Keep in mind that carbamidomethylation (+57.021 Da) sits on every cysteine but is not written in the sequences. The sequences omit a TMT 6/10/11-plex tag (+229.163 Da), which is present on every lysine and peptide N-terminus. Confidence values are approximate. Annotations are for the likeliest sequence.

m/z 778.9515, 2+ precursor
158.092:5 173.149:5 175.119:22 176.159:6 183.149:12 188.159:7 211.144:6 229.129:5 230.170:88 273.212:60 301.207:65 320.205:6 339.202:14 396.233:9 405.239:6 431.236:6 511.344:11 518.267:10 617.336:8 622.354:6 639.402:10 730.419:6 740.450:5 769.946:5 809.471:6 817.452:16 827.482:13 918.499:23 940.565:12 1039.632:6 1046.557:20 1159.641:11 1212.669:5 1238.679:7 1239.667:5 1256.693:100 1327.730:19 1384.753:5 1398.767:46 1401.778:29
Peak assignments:
- 175.119: y(1)
- 431.236: y(4)
- 518.267: y(5)
- 617.336: y(6)
- 730.419: y(7)
- 817.452: y(8)
- 918.499: y(9)
- 1046.557: y(10)
- 1159.641: y(11)
- 1256.693: y(12)
- 301.207: b(1)
- 511.344: b(3)
- 639.402: b(4)
- 740.450: b(5)
- 827.482: b(6)
- 940.565: b(7)
- 1039.632: b(8)
- 158.092: y(1)-NH3
- 229.129: y(2)-NH3
- 1238.679: y(12)-H2O
- 1239.667: y(12)-NH3
- 809.471: b(6)-H2O
- 273.212: a(1)
- 769.946: precursor-H2O(2+)
- 183.149: int PL-CO
- 211.144: int PL
- 339.202: int PLQ
- 230.170: whole tag
Putative peptide: APLQTSLVSGQAR
P(correct): 99%
Not ruled out: none found
Modified residues: only the fixed ones
Calculated monoisotopic mass: 1555.8885 Da
Share of listed intensity explained: 79%
Observed mass: 1555.888 Da

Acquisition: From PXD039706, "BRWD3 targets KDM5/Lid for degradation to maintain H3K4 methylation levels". The biological material was derived from Drosophila melanogaster. Sample conditions: material: embryos; time: 18-24 h after egg laying; extract: anti-HA immunoprecipitation; mixed conditions: BRWD3-HA IP and Oregon-R control IP, 3 replicates each. Cleavage enzyme: trypsin. Acquisition: HCD on Orbitrap Fusion.